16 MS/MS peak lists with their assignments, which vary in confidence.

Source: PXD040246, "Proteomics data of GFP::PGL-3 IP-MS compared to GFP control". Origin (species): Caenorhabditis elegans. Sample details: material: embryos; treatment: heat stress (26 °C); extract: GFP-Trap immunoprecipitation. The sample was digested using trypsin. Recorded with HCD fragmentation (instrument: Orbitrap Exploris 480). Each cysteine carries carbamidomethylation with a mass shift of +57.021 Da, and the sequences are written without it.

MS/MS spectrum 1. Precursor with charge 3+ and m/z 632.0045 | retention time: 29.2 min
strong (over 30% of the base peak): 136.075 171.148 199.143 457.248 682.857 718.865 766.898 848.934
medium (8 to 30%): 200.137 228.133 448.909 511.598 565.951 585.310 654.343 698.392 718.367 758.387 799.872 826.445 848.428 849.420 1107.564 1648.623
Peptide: VVYPAGSISGHQLQPGQR - 99%
Organism: Caenorhabditis elegans
Observed mass: 1892.992 Da
Annotated peaks: 457.248 (y4), 585.310 (y5), 698.392 (y6), 826.445 (y7), 1107.564 (y10), 654.343 (y12^2+), 682.857 (y13^2+), 718.367 (y14^2+), 766.898 (y15^2+), 511.598 (y15^3+), 848.428 (y16^2+), 565.951 (y16^3+), 199.143 (b2), 758.387 (y15-NH3^2+), 171.148 (a2), 136.075 (Y immonium), 718.865 (y14^2+ isotope), 848.934 (y16^2+ isotope)

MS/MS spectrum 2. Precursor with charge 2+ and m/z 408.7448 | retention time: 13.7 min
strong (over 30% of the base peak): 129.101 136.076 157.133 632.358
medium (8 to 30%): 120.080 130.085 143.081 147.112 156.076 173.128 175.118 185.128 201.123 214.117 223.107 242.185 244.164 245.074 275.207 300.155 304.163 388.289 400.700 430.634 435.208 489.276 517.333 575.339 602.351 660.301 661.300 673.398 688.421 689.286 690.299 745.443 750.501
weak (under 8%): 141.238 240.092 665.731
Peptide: ALDELKK - 60%; or AIDEIKK - 35%
Observed mass: 815.475 Da
Annotated peaks (top candidate): 147.112 (y1), 275.207 (y2), 388.289 (y3), 517.333 (y4), 632.358 (y5), 745.443 (y6), 185.128 (b2), 300.155 (b3), 129.101 (y1-H2O), 130.085 (y1-NH3), 157.133 (a2)

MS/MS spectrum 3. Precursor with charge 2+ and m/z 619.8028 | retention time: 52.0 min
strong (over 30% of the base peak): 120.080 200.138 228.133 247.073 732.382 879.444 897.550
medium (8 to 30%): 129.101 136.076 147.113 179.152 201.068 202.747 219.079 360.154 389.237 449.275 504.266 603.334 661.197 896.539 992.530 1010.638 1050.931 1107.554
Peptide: MDLFEVDLEK - 99%
Organism: Caenorhabditis elegans
Observed mass: 1237.591 Da
Annotated peaks: 147.113 (y1), 389.237 (y3), 504.266 (y4), 603.334 (y5), 732.382 (y6), 879.444 (y7), 992.530 (y8), 1107.554 (y9), 247.073 (b2), 360.154 (b3), 129.101 (y1-H2O), 219.079 (a2), 120.080 (F immonium)

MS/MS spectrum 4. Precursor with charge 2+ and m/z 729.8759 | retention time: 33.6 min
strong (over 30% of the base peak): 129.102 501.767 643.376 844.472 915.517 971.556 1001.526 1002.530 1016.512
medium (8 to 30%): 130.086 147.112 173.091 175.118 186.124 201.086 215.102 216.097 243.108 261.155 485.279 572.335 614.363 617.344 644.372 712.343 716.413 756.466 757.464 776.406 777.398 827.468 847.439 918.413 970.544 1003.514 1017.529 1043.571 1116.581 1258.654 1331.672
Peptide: AETNQAQVDEILK - 99%
Organism: Caenorhabditis elegans
Observed mass: 1457.737 Da
Annotated peaks: 147.112 (y1), 617.344 (y5), 716.413 (y6), 844.472 (y7), 915.517 (y8), 1043.571 (y9), 1258.654 (y11), 201.086 (b2), 129.102 (y1-H2O), 130.086 (y1-NH3), 173.091 (a2)

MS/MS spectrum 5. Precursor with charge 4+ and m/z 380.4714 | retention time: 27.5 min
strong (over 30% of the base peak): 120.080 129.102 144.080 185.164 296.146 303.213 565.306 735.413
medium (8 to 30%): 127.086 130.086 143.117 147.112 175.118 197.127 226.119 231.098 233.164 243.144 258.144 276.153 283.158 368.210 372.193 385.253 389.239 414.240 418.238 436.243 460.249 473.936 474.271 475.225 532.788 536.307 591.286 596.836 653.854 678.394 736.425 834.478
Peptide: VLNKTEVGLFDKR - 99%
Organism: Caenorhabditis elegans
Observed mass: 1517.856 Da
Annotated peaks: 175.118 (y1), 303.213 (y2), 418.238 (y3), 565.306 (y4), 283.158 (y4^2+), 678.394 (y5), 735.413 (y6), 368.210 (y6^2+), 834.478 (y7), 532.788 (y9^2+), 596.836 (y10^2+), 653.854 (y11^2+), 436.243 (y11^3+), 473.936 (y12^3+), 185.164 (a2), 231.098 (int. TE), 243.144 (int. NK), 120.080 (F immonium), 474.271 (y12^3+ isotope)

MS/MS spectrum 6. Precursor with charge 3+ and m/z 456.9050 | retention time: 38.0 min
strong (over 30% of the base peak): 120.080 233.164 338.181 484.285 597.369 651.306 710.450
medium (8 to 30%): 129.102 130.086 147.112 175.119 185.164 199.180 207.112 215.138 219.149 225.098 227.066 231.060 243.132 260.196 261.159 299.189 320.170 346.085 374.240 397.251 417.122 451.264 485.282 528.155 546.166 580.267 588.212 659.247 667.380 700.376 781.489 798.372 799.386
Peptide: IEDDDAILSHLK - 99%
Organism: Caenorhabditis elegans
Observed mass: 1367.693 Da
Annotated peaks: 147.112 (y1), 260.196 (y2), 397.251 (y3), 484.285 (y4), 597.369 (y5), 299.189 (y5^2+), 710.450 (y6), 781.489 (y7), 243.132 (b2), 588.212 (b5), 659.247 (b6), 129.102 (y1-H2O), 130.086 (y1-NH3), 215.138 (a2), 320.170 (int. LSH-H2O), 338.181 (int. LSH), 346.085 (int. DDD), 417.122 (int. DDDA), 451.264 (int. ILSH)

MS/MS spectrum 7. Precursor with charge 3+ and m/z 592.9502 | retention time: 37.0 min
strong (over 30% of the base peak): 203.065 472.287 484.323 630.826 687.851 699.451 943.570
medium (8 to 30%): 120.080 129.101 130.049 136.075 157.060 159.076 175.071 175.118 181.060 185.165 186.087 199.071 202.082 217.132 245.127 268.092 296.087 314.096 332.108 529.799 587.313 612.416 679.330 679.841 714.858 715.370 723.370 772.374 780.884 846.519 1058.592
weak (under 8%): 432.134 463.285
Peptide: [Acetyl]-SSDANSDDPFSKPIVR - 99%
Organism: Caenorhabditis elegans
Observed mass: 1775.829 Da
Annotated peaks: 175.118 (y1), 484.323 (y4), 612.416 (y5), 699.451 (y6), 846.519 (y7), 943.570 (y8), 472.287 (y8^2+), 1058.592 (y9), 529.799 (y9^2+), 587.313 (y10^2+), 630.826 (y11^2+), 687.851 (y12^2+), 723.370 (y13^2+), 780.884 (y14^2+), 130.049 (b1), 332.108 (b3), 463.285 (y8-H2O^2+), 714.858 (y13-NH3^2+), 772.374 (y14-NH3^2+), 199.071 (b2-H2O), 314.096 (b3-H2O), 175.071 (int. SD-CO), 186.087 (int. AN), 202.082 (int. NS), 203.065 (int. SD), 217.132 (int. PF-CO), 245.127 (int. PF), 432.134 (int. NSDD), 120.080 (F immonium)

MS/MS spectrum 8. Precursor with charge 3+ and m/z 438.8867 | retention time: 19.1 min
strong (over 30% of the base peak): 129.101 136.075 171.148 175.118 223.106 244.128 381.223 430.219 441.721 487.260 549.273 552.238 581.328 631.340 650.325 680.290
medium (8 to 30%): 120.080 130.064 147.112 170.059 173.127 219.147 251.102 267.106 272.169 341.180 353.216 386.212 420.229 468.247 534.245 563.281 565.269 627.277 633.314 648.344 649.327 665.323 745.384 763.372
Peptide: HEVGELYTNPR - 90%
Observed mass: 1313.638 Da
Annotated peaks: 175.118 (y1), 272.169 (y2), 386.212 (y3), 487.260 (y4), 650.325 (y5), 267.106 (b2), 552.238 (b5), 665.323 (b6), 745.384 (y6-H2O), 136.075 (Y immonium)

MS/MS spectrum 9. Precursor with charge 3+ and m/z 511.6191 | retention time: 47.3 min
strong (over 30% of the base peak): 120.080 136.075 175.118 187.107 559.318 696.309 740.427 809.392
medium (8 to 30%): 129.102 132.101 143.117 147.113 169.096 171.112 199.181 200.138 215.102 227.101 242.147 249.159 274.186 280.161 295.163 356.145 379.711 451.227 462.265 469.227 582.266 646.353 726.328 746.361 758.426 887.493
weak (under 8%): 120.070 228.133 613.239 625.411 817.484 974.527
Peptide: RIEILDFSPTSVR - 99%
Organism: Caenorhabditis elegans
Observed mass: 1531.835 Da
Annotated peaks: 175.118 (y1), 274.186 (y2), 462.265 (y4), 559.318 (y5), 280.161 (y5^2+), 646.353 (y6), 740.427 (b6), 887.493 (b7), 974.527 (b8), 120.080 (F immonium)

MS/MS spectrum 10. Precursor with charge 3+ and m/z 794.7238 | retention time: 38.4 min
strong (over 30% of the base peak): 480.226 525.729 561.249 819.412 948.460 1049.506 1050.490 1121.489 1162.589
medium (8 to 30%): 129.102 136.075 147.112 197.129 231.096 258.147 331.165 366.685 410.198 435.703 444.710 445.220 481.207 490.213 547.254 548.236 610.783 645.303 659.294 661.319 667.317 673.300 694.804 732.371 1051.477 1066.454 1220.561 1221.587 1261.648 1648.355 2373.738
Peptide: HAHMAIASCAAVITESTQNLEK - 99%
Organism: Caenorhabditis elegans
Observed mass: 2381.150 Da
Annotated peaks: 147.112 (y1), 819.412 (y7), 948.460 (y8), 1049.506 (y9), 1162.589 (y10), 1261.648 (y11), 548.236 (b5), 661.319 (b6), 331.165 (b6^2+), 366.685 (b7^2+), 410.198 (b8^2+), 490.213 (b9^2+), 525.729 (b10^2+), 1121.489 (b11), 561.249 (b11^2+), 1220.561 (b12), 610.783 (b12^2+), 667.317 (b13^2+), 129.102 (y1-H2O), 258.147 (y2-H2O), 481.207 (b9-H2O^2+), 231.096 (int. TE)

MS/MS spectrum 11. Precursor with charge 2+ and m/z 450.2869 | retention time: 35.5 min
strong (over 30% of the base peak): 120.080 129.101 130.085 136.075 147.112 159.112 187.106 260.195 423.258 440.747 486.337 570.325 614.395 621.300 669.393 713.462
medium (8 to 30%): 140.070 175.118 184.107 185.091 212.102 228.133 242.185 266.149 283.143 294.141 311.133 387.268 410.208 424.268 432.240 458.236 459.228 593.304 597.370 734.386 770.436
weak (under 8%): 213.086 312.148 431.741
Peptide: SVVQVLVR - 99%
Organism: Caenorhabditis elegans
Observed mass: 898.559 Da
Annotated peaks: 175.118 (y1), 387.268 (y3), 486.337 (y4), 614.395 (y5), 713.462 (y6), 187.106 (b2), 597.370 (y5-NH3), 159.112 (a2)

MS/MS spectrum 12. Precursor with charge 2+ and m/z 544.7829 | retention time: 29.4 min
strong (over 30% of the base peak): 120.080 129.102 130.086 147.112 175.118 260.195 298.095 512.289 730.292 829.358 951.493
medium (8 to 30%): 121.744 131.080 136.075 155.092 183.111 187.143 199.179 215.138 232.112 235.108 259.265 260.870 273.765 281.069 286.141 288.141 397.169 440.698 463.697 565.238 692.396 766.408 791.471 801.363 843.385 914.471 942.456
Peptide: HCVFGEVIK - 99%
Organism: Caenorhabditis elegans
Observed mass: 1087.551 Da
Annotated peaks: 147.112 (y1), 260.195 (y2), 692.396 (y6), 791.471 (y7), 951.493 (y8), 298.095 (b2), 397.169 (b3), 730.292 (b6), 829.358 (b7), 942.456 (b8), 129.102 (y1-H2O), 130.086 (y1-NH3), 801.363 (a7), 286.141 (int. GEV), 120.080 (F immonium)

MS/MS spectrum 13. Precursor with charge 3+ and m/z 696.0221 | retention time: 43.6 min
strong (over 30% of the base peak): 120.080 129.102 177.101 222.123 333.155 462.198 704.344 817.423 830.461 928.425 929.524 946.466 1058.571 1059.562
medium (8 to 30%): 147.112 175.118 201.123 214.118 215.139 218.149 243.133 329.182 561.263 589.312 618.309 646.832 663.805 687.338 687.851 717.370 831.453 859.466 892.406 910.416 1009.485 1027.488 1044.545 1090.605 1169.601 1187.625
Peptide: EVEKPDETVLEIDELEAK - 90%
Organism: Caenorhabditis elegans
Observed mass: 2085.044 Da
Annotated peaks: 147.112 (y1), 218.149 (y2), 589.312 (y5), 704.344 (y6), 817.423 (y7), 946.466 (y8), 1059.562 (y9), 928.425 (b8), 1027.488 (b9), 129.102 (y1-H2O), 329.182 (y3-H2O), 910.416 (b8-H2O), 1009.485 (b9-H2O), 201.123 (a2)

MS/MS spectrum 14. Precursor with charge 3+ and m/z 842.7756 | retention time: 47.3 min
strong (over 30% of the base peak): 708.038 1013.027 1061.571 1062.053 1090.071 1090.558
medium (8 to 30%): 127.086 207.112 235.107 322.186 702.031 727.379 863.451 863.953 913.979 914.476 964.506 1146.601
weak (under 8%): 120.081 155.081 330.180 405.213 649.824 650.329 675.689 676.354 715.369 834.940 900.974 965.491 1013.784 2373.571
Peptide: SFLGPPTTGGSLLGPSQPRPQEFR - 90%
Organism: Caenorhabditis elegans
Observed mass: 2525.305 Da
Annotated peaks: 322.186 (y2), 649.824 (y11^2+), 834.940 (y15^2+), 863.451 (y16^2+), 913.979 (y17^2+), 964.506 (y18^2+), 1013.027 (y19^2+), 1061.571 (y20^2+), 1090.071 (y21^2+), 1146.601 (y22^2+), 235.107 (b2), 405.213 (b4), 330.180 (b3-H2O), 207.112 (a2), 127.086 (int. GP-CO), 155.081 (int. GP), 120.081 (F immonium), 650.329 (y11^2+ isotope), 863.953 (y16^2+ isotope), 914.476 (y17^2+ isotope)

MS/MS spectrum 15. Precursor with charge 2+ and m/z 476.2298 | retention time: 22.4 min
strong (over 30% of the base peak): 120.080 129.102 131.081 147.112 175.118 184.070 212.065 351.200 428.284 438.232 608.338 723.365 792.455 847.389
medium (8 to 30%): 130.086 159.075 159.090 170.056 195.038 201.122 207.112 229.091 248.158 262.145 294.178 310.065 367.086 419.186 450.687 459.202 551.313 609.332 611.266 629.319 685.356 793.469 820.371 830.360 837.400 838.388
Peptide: NNDGLSGFK - 99%
Organism: Caenorhabditis elegans
Observed mass: 950.445 Da
Annotated peaks: 147.112 (y1), 294.178 (y2), 351.200 (y3), 438.232 (y4), 551.313 (y5), 608.338 (y6), 723.365 (y7), 837.400 (y8), 229.091 (b2), 129.102 (y1-H2O), 130.086 (y1-NH3), 820.371 (y8-NH3), 212.065 (b2-NH3), 201.122 (int. LS), 120.080 (F immonium)

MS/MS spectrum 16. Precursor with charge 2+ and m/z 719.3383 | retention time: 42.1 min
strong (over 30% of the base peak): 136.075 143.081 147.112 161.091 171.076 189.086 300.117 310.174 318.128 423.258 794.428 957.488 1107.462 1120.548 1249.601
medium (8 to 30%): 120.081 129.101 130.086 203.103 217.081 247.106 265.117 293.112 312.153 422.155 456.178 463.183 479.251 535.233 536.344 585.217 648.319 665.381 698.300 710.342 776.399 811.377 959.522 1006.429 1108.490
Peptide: STEYYEEILYK - 90%
Organism: Caenorhabditis elegans
Observed mass: 1436.662 Da
Annotated peaks: 147.112 (y1), 310.174 (y2), 423.258 (y3), 536.344 (y4), 665.381 (y5), 794.428 (y6), 957.488 (y7), 479.251 (y7^2+), 1120.548 (y8), 1249.601 (y9), 189.086 (b2), 318.128 (b3), 129.101 (y1-H2O), 130.086 (y1-NH3), 171.076 (b2-H2O), 300.117 (b3-H2O), 463.183 (b4-H2O), 161.091 (a2), 710.342 (parent-H2O^2+), 265.117 (int. EY-CO), 293.112 (int. EY), 422.155 (int. YEE), 456.178 (int. EYY), 535.233 (int. YEEI), 585.217 (int. EYYE), 136.075 (Y immonium)